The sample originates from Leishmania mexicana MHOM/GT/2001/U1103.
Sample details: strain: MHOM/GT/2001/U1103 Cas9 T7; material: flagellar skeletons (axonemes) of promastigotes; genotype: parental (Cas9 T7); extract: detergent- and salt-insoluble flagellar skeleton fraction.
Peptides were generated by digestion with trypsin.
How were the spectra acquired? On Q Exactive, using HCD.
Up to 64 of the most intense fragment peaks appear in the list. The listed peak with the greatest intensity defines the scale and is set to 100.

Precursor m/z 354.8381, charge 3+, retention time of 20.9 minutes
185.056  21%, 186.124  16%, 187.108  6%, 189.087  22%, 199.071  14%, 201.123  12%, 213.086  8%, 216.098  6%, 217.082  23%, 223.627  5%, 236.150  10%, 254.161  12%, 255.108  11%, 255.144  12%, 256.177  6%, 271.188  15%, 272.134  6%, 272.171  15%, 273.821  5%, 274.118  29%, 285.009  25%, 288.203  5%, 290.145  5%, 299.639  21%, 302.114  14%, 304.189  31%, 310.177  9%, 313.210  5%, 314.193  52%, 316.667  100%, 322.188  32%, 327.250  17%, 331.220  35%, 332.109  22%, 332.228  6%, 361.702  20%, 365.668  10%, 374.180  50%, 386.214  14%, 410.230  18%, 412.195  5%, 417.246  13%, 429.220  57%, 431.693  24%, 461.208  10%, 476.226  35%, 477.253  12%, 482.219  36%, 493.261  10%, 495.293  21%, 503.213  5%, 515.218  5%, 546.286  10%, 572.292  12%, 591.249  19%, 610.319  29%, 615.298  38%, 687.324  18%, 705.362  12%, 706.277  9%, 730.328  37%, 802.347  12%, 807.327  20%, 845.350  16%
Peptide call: VTDDWDRR
ID confidence: very strong
PTMs: none | Molecular formula: C44H67N15O16 | Precursor error: +3.2 ppm | Backbone bonds with an ion: 6 of 7 | Measured neutral mass: 1061.492 Da
What each peak is:
316.667 y4^2
429.220 y3-NH3
314.193 y2-NH3
374.180 y5^2
615.298 y4-NH3
730.328 y5-NH3
482.219 y7^2
331.220 y2
431.693 y6^2
332.109 int(TDD)
845.350 y6-NH3
201.123 b2
365.668 y5-NH3^2
313.210 y2-H2O
223.627 y3^2